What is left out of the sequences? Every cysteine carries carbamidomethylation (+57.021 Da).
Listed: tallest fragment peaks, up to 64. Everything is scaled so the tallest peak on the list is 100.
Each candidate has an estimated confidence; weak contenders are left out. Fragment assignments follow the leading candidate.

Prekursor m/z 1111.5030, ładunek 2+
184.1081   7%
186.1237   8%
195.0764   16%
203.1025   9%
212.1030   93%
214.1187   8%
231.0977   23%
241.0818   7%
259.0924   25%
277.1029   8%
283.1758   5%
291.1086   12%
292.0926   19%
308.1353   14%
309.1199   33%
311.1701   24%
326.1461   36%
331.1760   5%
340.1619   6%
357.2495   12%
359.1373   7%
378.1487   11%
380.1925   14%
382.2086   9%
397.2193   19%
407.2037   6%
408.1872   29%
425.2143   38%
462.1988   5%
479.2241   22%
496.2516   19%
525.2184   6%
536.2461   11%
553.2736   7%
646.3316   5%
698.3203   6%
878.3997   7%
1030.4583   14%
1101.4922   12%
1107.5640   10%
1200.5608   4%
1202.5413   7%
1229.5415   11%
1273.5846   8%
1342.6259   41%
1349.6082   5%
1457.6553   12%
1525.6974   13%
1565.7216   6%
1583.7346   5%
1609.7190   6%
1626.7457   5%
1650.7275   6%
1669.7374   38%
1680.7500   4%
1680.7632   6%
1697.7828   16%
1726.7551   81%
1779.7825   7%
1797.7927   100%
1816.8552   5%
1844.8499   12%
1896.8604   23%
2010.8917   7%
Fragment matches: y2 277.1029, y3 378.1487, y4 525.2184, y10 1229.5415, y11 1342.6259, y12 1457.6553, y14 1669.7374, y15 1726.7551, y16 1797.7927, y17 1896.8604, y18 2010.8917, b2 212.1030, b3 326.1461, b4 425.2143, b5 496.2516, b6 553.2736, b14 1525.6974, b15 1626.7457, b16 1697.7828, b17 1844.8499, y2-H2O 259.0924, y16-H2O 1779.7825, b2-NH3 195.0764, b3-H2O 308.1353, b3-NH3 309.1199, b4-H2O 407.2037, b4-NH3 408.1872, b5-NH3 479.2241, b6-NH3 536.2461, b15-NH3 1609.7190, b16-NH3 1680.7632, a2 184.1081, a4 397.2193, a17 1816.8552, int. NV-CO 186.1237, int. TE-CO 203.1025, int. NV 214.1187, int. TE 231.0977, int. PNV 311.1701, int. PNVA 382.2086
Proposed peptides:
* NPNVAGPDDIRNFDTAFTEE, confident, 99%
Theoretical neutral mass: 2220.9924 Da
Precursor error: -0.4 ppm
Organism: Homo sapiens
Specificity: one end was not made by the enzyme

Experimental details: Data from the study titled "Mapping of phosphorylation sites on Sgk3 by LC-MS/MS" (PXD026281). Sample: Homo sapiens. The sample: strain: HEK 293T cells (expression host); material: purified recombinant Sgk3 protein; extract: GluC digest. The proteins underwent Glu-C digestion. What were the spectra measured on? Q Exactive. Charge deconvolution was applied to those fragments whose charge was readable.